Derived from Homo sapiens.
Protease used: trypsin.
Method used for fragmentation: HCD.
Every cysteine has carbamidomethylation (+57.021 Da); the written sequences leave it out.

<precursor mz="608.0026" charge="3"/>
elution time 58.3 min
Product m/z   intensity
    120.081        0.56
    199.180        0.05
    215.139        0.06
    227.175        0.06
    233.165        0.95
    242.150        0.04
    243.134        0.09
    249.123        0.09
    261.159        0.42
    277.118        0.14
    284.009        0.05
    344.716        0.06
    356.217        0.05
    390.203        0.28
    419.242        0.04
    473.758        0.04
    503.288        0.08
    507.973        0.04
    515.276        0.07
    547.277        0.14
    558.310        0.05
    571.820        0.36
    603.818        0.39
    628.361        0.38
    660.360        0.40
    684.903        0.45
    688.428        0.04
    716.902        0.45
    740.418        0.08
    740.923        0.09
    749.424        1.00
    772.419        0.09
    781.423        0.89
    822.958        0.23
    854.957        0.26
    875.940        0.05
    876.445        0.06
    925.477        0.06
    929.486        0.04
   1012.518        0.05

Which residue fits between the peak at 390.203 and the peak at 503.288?
Gap 113.085: leucine or isoleucine (L/I), residue mass 113.084.

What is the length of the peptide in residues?
Residue count: 14.

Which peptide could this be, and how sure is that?
LFELILM[Oxidation]EEIRFPR
Reliability: 99%

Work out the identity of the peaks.
imm(F) 120.081
int LI-CO 199.180
int EL-CO 215.139
int LI 227.175
a2 233.165
int EL 243.134
int FE-CO 249.123
b2 261.159
int FE 277.118
y5²⁺ 344.716
int ELI 356.217
b3 390.203
y3 419.242
y7²⁺ 473.758
b4 503.288
y8-CH4SO²⁺ 515.276
y8²⁺ 547.277
y4-NH3 558.310
y9-CH4SO²⁺ 571.820
y9²⁺ 603.818
y10-CH4SO²⁺ 628.361
y10²⁺ 660.360
y11-CH4SO²⁺ 684.903
y5 688.428
y11²⁺ 716.902
y12-CH4SO²⁺ 749.424
y12-H2O²⁺ 772.419
y12²⁺ 781.423
y13-CH4SO²⁺ 822.958
y13²⁺ 854.957
y7-NH3 929.486

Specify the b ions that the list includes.
b2, b3 and b4.

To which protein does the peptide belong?
RAC-beta serine/threonine-protein kinase (AKT2, P31751), residues 358 to 371 (other genes whose proteins hold it: 1).

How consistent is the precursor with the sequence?
The error is +0.1 ppm, given a calculated m/z of 608.0026.